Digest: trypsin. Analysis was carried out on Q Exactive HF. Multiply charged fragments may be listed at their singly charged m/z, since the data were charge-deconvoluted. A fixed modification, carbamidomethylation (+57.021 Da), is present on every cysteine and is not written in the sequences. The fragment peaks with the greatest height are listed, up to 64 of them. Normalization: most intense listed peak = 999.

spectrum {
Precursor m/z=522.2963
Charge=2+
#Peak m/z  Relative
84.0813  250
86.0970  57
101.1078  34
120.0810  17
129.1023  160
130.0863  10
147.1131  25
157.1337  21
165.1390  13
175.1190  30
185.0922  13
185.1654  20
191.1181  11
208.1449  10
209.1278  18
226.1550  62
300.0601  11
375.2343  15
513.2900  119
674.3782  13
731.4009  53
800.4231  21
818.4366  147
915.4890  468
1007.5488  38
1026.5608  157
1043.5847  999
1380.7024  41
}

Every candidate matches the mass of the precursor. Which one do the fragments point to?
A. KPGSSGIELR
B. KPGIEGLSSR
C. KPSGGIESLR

Select C (KPSGGIESLR).

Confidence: 0.99
Interpreted peaks: {"y1+": 175.1190, "y3+": 375.2343, "y6+": 674.3782, "y7+": 731.4009, "y8+": 818.4366, "y9+": 915.4890, "b2+": 226.1550, "y8-H2O+": 800.4231, "b2-H2O+": 208.1449, "b2-NH3+": 209.1278, "a1+": 101.1078, "prec-H2O++": 513.2900, "prec+": 1043.5847, "immonium K-NH3": 84.0813, "immonium L/I": 86.0970}